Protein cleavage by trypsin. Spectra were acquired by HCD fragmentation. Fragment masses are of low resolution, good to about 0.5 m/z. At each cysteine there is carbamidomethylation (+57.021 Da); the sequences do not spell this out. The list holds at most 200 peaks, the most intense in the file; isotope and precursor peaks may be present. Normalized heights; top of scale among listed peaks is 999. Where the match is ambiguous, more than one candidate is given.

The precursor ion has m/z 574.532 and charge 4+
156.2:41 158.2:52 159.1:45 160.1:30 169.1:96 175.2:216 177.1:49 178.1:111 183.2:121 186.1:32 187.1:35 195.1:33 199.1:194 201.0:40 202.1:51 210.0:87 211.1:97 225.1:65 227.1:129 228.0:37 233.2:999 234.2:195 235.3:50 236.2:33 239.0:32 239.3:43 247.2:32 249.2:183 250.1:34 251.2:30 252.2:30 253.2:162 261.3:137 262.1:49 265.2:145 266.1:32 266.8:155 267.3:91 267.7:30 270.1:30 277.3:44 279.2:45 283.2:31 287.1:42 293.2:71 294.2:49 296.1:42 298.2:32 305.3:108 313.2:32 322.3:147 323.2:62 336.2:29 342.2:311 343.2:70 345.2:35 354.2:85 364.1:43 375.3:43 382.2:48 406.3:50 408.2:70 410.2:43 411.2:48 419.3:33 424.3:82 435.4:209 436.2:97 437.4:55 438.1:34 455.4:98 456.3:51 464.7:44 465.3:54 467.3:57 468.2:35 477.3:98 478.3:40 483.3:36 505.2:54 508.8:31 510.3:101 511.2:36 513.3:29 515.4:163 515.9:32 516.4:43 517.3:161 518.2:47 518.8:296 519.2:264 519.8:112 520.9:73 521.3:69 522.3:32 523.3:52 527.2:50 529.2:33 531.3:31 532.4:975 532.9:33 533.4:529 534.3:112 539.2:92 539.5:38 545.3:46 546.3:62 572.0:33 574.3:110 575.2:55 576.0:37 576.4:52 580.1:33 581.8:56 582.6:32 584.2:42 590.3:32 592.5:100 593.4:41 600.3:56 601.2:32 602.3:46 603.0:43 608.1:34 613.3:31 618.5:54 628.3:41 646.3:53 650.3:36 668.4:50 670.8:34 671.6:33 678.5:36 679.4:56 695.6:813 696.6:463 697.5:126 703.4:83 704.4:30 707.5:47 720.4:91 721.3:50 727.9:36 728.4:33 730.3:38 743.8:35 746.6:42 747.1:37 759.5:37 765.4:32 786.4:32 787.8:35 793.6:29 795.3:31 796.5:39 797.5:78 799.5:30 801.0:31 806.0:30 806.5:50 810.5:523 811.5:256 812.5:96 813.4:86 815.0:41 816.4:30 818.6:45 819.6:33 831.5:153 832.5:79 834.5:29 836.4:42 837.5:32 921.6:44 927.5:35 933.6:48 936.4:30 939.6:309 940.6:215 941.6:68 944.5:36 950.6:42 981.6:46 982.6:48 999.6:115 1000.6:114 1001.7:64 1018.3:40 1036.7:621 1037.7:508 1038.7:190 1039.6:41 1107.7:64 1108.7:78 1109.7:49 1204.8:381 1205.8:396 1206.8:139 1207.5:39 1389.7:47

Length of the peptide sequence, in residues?
Peptide length = 19 residues.

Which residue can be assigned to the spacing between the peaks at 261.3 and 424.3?
The two peaks differ by 163.0; this matches tyrosine (Y), residue mass 163.1.

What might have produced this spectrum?
FLYEDHTGKPAPEDYPLFR (99%)

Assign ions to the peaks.
y1+ at 175.2, a2+ at 233.2, b2+ at 261.3, y4++ at 266.8, y2-NH3+ at 305.3, y2+ at 322.3, b3+ at 424.3, y3+ at 435.4, y4-NH3+ at 515.4, y8++ at 519.2, y4+ at 532.4, b5+ at 668.4, y5+ or y12++ at 695.6, y6+ at 810.5, y6+ isotope at 811.5, y7+ at 939.6, y7+ isotope at 940.6, y8+ at 1036.7, y8+ isotope at 1037.7, y9+ at 1107.7, y10+ at 1204.8